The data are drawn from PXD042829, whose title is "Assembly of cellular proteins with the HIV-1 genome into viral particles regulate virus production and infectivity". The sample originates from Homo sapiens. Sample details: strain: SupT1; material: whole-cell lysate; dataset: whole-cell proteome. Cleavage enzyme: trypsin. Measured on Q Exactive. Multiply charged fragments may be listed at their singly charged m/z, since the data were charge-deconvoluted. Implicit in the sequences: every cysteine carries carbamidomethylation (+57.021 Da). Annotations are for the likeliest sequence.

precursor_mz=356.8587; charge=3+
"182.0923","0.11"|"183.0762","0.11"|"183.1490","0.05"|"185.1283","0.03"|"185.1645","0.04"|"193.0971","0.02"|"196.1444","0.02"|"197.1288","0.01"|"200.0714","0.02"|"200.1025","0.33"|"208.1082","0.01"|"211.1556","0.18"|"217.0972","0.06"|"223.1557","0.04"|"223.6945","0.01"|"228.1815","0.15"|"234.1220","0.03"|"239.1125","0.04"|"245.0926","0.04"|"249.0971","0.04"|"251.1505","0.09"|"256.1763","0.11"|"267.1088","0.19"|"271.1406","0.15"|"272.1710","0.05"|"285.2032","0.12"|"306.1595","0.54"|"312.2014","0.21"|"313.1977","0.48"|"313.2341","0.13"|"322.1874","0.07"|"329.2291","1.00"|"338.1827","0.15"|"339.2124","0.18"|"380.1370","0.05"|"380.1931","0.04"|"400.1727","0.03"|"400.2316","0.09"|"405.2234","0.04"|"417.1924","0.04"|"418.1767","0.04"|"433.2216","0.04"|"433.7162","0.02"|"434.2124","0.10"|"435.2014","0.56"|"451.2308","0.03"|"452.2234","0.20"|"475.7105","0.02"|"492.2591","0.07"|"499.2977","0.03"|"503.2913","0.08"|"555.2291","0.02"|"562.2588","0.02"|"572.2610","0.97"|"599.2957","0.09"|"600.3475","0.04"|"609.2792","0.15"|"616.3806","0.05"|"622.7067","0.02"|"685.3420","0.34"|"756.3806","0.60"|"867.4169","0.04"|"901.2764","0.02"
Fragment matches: 306.1595: y2 +MR; 435.2014: y3 +E; 572.2610: y4 +H; 685.3420: y5 +L; 756.3806: y6 +A; 185.1283: b2 +LA; 417.1924: y3-H2O; 418.1767: y3-NH3; 555.2291: y4-NH3; 867.4169: y7-NH3; 433.7162: y7-H2O^2; 434.2124: y7-NH3^2; 271.1406: internal-AQA; 322.1874: internal-ALH; 380.1931: internal-LHE; 451.2308: internal-ALHE
Suggested sequence: LAQALHEMR (secure)
Modifications: none
Formula: C45H77N15O13S
Theoretical neutral mass: 1067.5546 Da
Matched intensity: 41%
Cleavages seen: 6 of 8
Protein match: Lamin-B1 (LMNB1, P20700)
Species: Homo sapiens
Stretches of unproven order: L1-A2, M8-R9